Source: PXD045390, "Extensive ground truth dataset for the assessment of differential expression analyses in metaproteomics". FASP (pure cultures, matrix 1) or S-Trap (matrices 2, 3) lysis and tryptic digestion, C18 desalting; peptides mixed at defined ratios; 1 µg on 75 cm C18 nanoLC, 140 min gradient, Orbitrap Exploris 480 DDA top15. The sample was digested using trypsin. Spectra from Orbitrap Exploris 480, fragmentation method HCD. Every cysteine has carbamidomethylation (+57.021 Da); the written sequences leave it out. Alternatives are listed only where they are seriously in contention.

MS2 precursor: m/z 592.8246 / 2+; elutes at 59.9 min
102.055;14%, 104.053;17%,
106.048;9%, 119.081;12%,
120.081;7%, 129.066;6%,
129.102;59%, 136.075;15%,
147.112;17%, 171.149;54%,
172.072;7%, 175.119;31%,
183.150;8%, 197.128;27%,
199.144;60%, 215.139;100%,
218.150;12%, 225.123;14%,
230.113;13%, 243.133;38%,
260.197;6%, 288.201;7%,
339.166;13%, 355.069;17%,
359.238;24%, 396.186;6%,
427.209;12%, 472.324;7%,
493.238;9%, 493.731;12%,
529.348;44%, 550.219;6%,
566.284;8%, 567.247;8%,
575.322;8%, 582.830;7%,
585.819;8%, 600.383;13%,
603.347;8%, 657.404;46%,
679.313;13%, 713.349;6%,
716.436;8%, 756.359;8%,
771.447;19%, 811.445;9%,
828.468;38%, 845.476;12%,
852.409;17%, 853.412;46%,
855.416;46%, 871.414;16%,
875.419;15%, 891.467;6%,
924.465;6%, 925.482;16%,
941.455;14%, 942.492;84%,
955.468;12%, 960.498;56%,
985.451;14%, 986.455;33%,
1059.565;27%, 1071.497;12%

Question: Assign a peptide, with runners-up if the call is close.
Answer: EINGNGAGIAIR
Confidence in the match: secure
Other possibilities: none close

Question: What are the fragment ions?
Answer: a1 102.055, y1 175.119, a2 215.139, b2-18 225.123, b2 243.133, y2 288.201, b3-18 339.166, y3 359.238, b4-18 396.186, y4 472.324, y5 529.348, b6-18 567.247, y6 600.383, y7 657.404, y8 771.447, y9-17 811.445, y9 828.468, y10-17 925.482

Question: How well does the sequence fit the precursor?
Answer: Theoretical m/z 592.8227; mass error +3.1 ppm.

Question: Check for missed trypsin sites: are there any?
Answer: Missed cleavages: none.

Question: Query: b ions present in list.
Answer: b2.

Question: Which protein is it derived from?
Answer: Solute-binding component of ABC transporter (RL2753, Q1MFN2, Rhizobium johnstonii), residues 209 to 220 (other genes whose proteins hold it: 14).